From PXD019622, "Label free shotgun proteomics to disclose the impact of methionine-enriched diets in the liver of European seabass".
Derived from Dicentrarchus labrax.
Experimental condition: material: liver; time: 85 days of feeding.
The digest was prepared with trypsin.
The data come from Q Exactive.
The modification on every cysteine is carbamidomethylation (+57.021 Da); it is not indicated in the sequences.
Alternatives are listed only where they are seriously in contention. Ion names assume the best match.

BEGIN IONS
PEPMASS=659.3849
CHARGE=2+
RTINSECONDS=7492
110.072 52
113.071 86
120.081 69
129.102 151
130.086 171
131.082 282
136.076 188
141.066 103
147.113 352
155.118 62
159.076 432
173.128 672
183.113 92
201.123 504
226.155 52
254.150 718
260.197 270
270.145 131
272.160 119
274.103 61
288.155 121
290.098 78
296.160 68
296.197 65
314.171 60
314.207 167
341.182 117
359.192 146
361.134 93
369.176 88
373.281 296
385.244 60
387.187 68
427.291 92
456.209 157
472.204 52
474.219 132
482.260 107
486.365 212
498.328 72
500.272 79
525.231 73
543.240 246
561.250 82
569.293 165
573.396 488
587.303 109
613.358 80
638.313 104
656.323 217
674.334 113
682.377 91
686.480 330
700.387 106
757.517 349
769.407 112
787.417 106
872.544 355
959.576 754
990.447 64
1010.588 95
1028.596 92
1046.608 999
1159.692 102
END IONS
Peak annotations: 147.11 -> y1 +K, 260.20 -> y2 +I, 373.28 -> y3 +L, 486.37 -> y4 +L, 573.40 -> y5 +S, 686.48 -> y6 +L, 757.52 -> y7 +A, 872.54 -> y8 +D, 959.58 -> y9 +S, 1046.61 -> y10 +S, 1159.69 -> y11 +L, 159.08 -> b2 +AS, 272.16 -> b3 +L, 359.19 -> b4 +S, 561.25 -> b6 +SD, 129.10 -> y1-H2O, 130.09 -> y1-NH3, 1028.60 -> y10-H2O, 141.07 -> b2-H2O, 254.15 -> b3-H2O, 341.18 -> b4-H2O, 543.24 -> b6-H2O, 131.08 -> a2, 173.13 -> internal-SL-CO, 183.11 -> internal-SL-H2O, 201.12 -> internal-SL, 270.15 -> internal-SLS-H2O, 274.10 -> internal-SDA, 288.16 -> internal-SLS, 290.10 -> internal-SSD, 296.20 -> internal-LSL-H2O, 314.21 -> internal-LSL, 361.13 -> internal-SSDA, 385.24 -> internal-ALSL, 387.19 -> internal-SDAL, 427.29 -> internal-LSLL
Sequence: ASLSSDALSLLIK
Confidence: 99%
Mods: none | Error: +0.1 ppm | Matched intensity: 77% | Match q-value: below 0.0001 | Source protein: Lon protease homolog, mitochondrial (LONP1, A0A8P4G4S7) | Observed mass: 1316.755 Da | Order taken from the database: A1-S2